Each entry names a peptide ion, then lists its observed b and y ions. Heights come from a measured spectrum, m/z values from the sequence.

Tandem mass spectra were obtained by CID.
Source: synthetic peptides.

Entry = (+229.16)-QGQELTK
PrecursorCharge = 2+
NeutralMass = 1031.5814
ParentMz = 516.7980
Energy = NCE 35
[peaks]
mz=147.113; intensity=2; label=y1 | mz=245.647; intensity=1; label=y4++ |
mz=248.160; intensity=29; label=y2 | mz=338.187; intensity=1; label=y6++ |
mz=358.229; intensity=9; label=b1 | mz=361.245; intensity=29; label=y3 |
mz=415.250; intensity=9; label=b2 | mz=490.287; intensity=21; label=y4 |
mz=543.309; intensity=15; label=b3 | mz=672.351; intensity=100; label=b4 |
mz=675.367; intensity=9; label=y6 | mz=785.435; intensity=78; label=b5 |
mz=886.483; intensity=51; label=b6

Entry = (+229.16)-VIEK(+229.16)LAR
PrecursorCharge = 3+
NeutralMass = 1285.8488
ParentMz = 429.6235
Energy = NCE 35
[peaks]
mz=175.119; intensity=20; label=y1 | mz=246.156; intensity=1; label=y2 |
mz=329.239; intensity=8; label=b1 | mz=359.240; intensity=20; label=y3 |
mz=423.274; intensity=2; label=y5++ | mz=442.323; intensity=5; label=b2 |
mz=464.815; intensity=49; label=b4++ | mz=479.816; intensity=20; label=y6++ |
mz=521.357; intensity=45; label=b5++ | mz=556.876; intensity=100; label=b6++ |
mz=571.365; intensity=9; label=b3 | mz=958.625; intensity=2; label=y6

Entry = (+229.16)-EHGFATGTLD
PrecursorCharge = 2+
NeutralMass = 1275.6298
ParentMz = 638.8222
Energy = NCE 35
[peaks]
mz=247.129; intensity=6; label=y2 | mz=359.213; intensity=3; label=b1 |
mz=386.203; intensity=13; label=b5++ | mz=405.198; intensity=3; label=y4 |
mz=436.727; intensity=10; label=b6++ | mz=465.238; intensity=26; label=b7++ |
mz=496.272; intensity=16; label=b2 | mz=515.761; intensity=100; label=b8++ |
mz=553.293; intensity=6; label=b3 | mz=572.303; intensity=58; label=b9++ |
mz=577.283; intensity=10; label=y6 | mz=700.362; intensity=26; label=b4 |
mz=771.399; intensity=52; label=b5 | mz=781.373; intensity=3; label=y8 |
mz=872.446; intensity=19; label=b6 | mz=918.432; intensity=3; label=y9 |
mz=929.468; intensity=10; label=b7 | mz=1030.516; intensity=6; label=b8

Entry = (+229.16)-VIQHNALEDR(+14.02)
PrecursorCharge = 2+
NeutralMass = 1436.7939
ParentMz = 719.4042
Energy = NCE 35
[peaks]
mz=304.162; intensity=43; label=y2 | mz=309.166; intensity=2; label=y5++ |
mz=329.239; intensity=56; label=b1 | mz=411.245; intensity=35; label=b5++ |
mz=433.204; intensity=9; label=y3 | mz=434.717; intensity=7; label=y7++ |
mz=442.323; intensity=36; label=b2 | mz=446.764; intensity=44; label=b6++ |
mz=498.746; intensity=1; label=y8++ | mz=503.306; intensity=19; label=b7++ |
mz=546.288; intensity=14; label=y4 | mz=555.289; intensity=9; label=y9++ |
mz=567.827; intensity=25; label=b8++ | mz=570.381; intensity=48; label=b3 |
mz=617.325; intensity=30; label=y5 | mz=625.341; intensity=46; label=b9++ |
mz=707.440; intensity=24; label=b4 | mz=731.368; intensity=21; label=y6 |
mz=821.483; intensity=21; label=b5 | mz=868.427; intensity=51; label=y7 |
mz=892.520; intensity=16; label=b6 | mz=996.486; intensity=40; label=y8 |
mz=1005.604; intensity=19; label=b7 | mz=1109.570; intensity=67; label=y9 |
mz=1134.647; intensity=58; label=b8 | mz=1249.674; intensity=100; label=b9

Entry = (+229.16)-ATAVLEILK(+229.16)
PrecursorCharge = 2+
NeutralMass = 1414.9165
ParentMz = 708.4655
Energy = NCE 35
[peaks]
mz=301.207; intensity=25; label=b1 | mz=376.276; intensity=76; label=y1 |
mz=402.255; intensity=26; label=b2 | mz=472.323; intensity=4; label=y6++ |
mz=473.292; intensity=61; label=b3 | mz=489.360; intensity=74; label=y2 |
mz=572.361; intensity=92; label=b4 | mz=602.444; intensity=71; label=y3 |
mz=685.445; intensity=72; label=b5 | mz=731.486; intensity=60; label=y4 |
mz=814.487; intensity=100; label=b6 | mz=844.570; intensity=95; label=y5 |
mz=927.571; intensity=64; label=b7 | mz=943.639; intensity=43; label=y6 |
mz=1014.676; intensity=30; label=y7 | mz=1040.655; intensity=41; label=b8 |
mz=1115.724; intensity=43; label=y8

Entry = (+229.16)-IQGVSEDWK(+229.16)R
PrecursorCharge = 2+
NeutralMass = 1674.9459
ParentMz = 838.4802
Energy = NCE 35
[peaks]
mz=343.254; intensity=10; label=b1 | mz=471.313; intensity=10; label=b2 |
mz=525.282; intensity=1; label=y6++ | mz=528.334; intensity=9; label=b3 |
mz=532.377; intensity=3; label=y2 | mz=603.327; intensity=2; label=y8++ |
mz=627.403; intensity=11; label=b4 | mz=667.357; intensity=4; label=y9++ |
mz=714.435; intensity=6; label=b5 | mz=718.456; intensity=100; label=y3 |
mz=751.424; intensity=14; label=b9++ | mz=833.483; intensity=3; label=y4 |
mz=843.477; intensity=6; label=b6 | mz=958.504; intensity=89; label=b7 |
mz=962.526; intensity=3; label=y5 | mz=1049.558; intensity=13; label=y6 |
mz=1144.584; intensity=1; label=b8 | mz=1148.626; intensity=3; label=y7 |
mz=1205.648; intensity=13; label=y8 | mz=1333.706; intensity=9; label=y9 |
mz=1501.842; intensity=8; label=b9

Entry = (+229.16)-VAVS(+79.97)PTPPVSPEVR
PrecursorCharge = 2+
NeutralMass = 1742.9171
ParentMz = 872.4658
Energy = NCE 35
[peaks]
mz=274.187; intensity=5; label=y2 | mz=329.239; intensity=20; label=b1 |
mz=392.222; intensity=1; label=y7++ | mz=400.276; intensity=15; label=b2 |
mz=403.230; intensity=4; label=y3 | mz=491.272; intensity=2; label=y9++ |
mz=499.344; intensity=15; label=b3 | mz=500.283; intensity=14; label=y4 |
mz=587.315; intensity=12; label=y5 | mz=666.343; intensity=5; label=b4 |
mz=672.832; intensity=4; label=y12++ | mz=686.383; intensity=17; label=y6 |
mz=708.350; intensity=5; label=y13++ | mz=763.395; intensity=10; label=b5 |
mz=783.436; intensity=9; label=y7 | mz=864.443; intensity=3; label=b6 |
mz=880.489; intensity=56; label=y8 | mz=961.496; intensity=4; label=b7 |
mz=981.536; intensity=4; label=y9 | mz=1058.548; intensity=13; label=b8 |
mz=1078.589; intensity=100; label=y10 | mz=1157.617; intensity=7; label=b9 |
mz=1244.649; intensity=1; label=b10 | mz=1245.588; intensity=4; label=y11 |
mz=1344.656; intensity=3; label=y12 | mz=1415.693; intensity=12; label=y13 |
mz=1470.744; intensity=4; label=b12 | mz=1569.813; intensity=8; label=b13

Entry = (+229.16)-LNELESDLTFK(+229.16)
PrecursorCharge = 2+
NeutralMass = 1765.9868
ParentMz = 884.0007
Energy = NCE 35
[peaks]
mz=343.254; intensity=11; label=b1 | mz=376.276; intensity=22; label=y1 |
mz=457.297; intensity=13; label=b2 | mz=523.344; intensity=23; label=y2 |
mz=586.340; intensity=39; label=b3 | mz=624.392; intensity=24; label=y3 |
mz=699.424; intensity=23; label=b4 | mz=737.476; intensity=90; label=y4 |
mz=828.466; intensity=39; label=b5 | mz=852.503; intensity=17; label=y5 |
mz=915.498; intensity=8; label=b6 | mz=939.535; intensity=44; label=y6 |
mz=1030.525; intensity=100; label=b7 | mz=1068.578; intensity=26; label=y7 |
mz=1143.609; intensity=20; label=b8 | mz=1181.661; intensity=29; label=y8 |
mz=1244.657; intensity=16; label=b9 | mz=1310.704; intensity=8; label=y9 |
mz=1391.726; intensity=8; label=b10 | mz=1424.747; intensity=24; label=y10

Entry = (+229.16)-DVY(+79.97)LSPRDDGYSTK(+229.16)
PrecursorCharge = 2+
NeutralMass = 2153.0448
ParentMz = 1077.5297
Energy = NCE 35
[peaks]
mz=345.197; intensity=10; label=b1 | mz=376.276; intensity=7; label=y1 |
mz=444.266; intensity=5; label=b2 | mz=477.323; intensity=8; label=y2 |
mz=564.355; intensity=7; label=y3 | mz=634.328; intensity=3; label=y9++ |
mz=677.844; intensity=2; label=y10++ | mz=687.295; intensity=4; label=b3 |
mz=727.419; intensity=2; label=y4 | mz=784.440; intensity=100; label=y5 |
mz=795.856; intensity=1; label=b11++ | mz=800.379; intensity=9; label=b4 |
mz=839.372; intensity=2; label=b12++ | mz=855.901; intensity=1; label=y12++ |
mz=887.411; intensity=7; label=b5 | mz=889.895; intensity=1; label=b13++ |
mz=899.467; intensity=39; label=y6 | mz=905.435; intensity=55; label=y13++ |
mz=1014.494; intensity=69; label=y7 | mz=1140.565; intensity=4; label=b7 |
mz=1170.595; intensity=1; label=y8 | mz=1255.592; intensity=26; label=b8 |
mz=1267.648; intensity=21; label=y9 | mz=1354.680; intensity=14; label=y10 |
mz=1370.619; intensity=58; label=b9 | mz=1467.764; intensity=4; label=y11 |
mz=1590.704; intensity=4; label=b11 | mz=1710.794; intensity=3; label=y12 |
mz=1778.784; intensity=1; label=b13 | mz=1809.862; intensity=7; label=y13

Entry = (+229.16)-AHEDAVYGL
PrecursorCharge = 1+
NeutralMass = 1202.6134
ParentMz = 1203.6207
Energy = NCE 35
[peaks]
mz=438.266; intensity=7; label=b2 | mz=567.309; intensity=12; label=b3 |
mz=682.336; intensity=68; label=b4 | mz=753.373; intensity=50; label=b5 |
mz=852.441; intensity=100; label=b6 | mz=903.421; intensity=12; label=y8 |
mz=1015.505; intensity=78; label=b7 | mz=1072.526; intensity=35; label=b8

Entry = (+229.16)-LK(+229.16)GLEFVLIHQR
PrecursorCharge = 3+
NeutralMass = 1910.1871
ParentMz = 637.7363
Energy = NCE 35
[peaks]
mz=303.178; intensity=4; label=y2 | mz=343.254; intensity=13; label=b1 |
mz=350.760; intensity=7; label=b2++ | mz=379.270; intensity=13; label=b3++ |
mz=435.812; intensity=21; label=b4++ | mz=440.236; intensity=15; label=y3 |
mz=456.774; intensity=9; label=y7++ | mz=500.334; intensity=68; label=b5++ |
mz=521.296; intensity=8; label=y8++ | mz=553.320; intensity=23; label=y4 |
mz=573.868; intensity=43; label=b6++ | mz=577.838; intensity=4; label=y9++ |
mz=606.348; intensity=16; label=y10++ | mz=623.402; intensity=100; label=b7++ |
mz=666.405; intensity=29; label=y5 | mz=679.944; intensity=83; label=b8++ |
mz=700.512; intensity=1; label=b2 | mz=736.486; intensity=31; label=b9++ |
mz=757.534; intensity=3; label=b3 | mz=765.473; intensity=16; label=y6 |
mz=784.977; intensity=47; label=y11++ | mz=805.016; intensity=15; label=b10++ |
mz=869.045; intensity=21; label=b11++ | mz=870.618; intensity=11; label=b4 |
mz=912.541; intensity=21; label=y7 | mz=999.660; intensity=4; label=b5 |
mz=1041.584; intensity=9; label=y8 | mz=1146.729; intensity=3; label=b6 |
mz=1211.690; intensity=5; label=y10 | mz=1245.797; intensity=1; label=b7 |
mz=1358.881; intensity=1; label=b8 | mz=1471.965; intensity=4; label=b9

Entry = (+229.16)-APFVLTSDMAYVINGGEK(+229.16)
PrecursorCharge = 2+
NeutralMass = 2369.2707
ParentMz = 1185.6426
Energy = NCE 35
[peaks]
mz=376.276; intensity=30; label=y1 | mz=398.260; intensity=2; label=b2 |
mz=505.318; intensity=9; label=y2 | mz=545.328; intensity=27; label=b3 |
mz=562.340; intensity=15; label=y3 | mz=619.361; intensity=31; label=y4 |
mz=644.397; intensity=58; label=b4 | mz=655.852; intensity=2; label=y10++ |
mz=713.366; intensity=5; label=y11++ | mz=733.404; intensity=72; label=y5 |
mz=757.481; intensity=51; label=b5 | mz=846.488; intensity=100; label=y6 |
mz=858.529; intensity=28; label=b6 | mz=863.948; intensity=2; label=y14++ |
mz=945.557; intensity=77; label=y7 | mz=1035.543; intensity=24; label=y17++ |
mz=1060.588; intensity=91; label=b8 | mz=1108.620; intensity=80; label=y8 |
mz=1191.628; intensity=10; label=b9 | mz=1262.665; intensity=35; label=b10 |
mz=1310.698; intensity=71; label=y10 | mz=1425.724; intensity=60; label=y11 |
mz=1512.757; intensity=27; label=y12 | mz=1524.797; intensity=19; label=b12 |
mz=1613.804; intensity=26; label=y13 | mz=1637.881; intensity=15; label=b13 |
mz=1726.888; intensity=19; label=y14 | mz=1751.924; intensity=2; label=b14 |
mz=1995.010; intensity=5; label=b17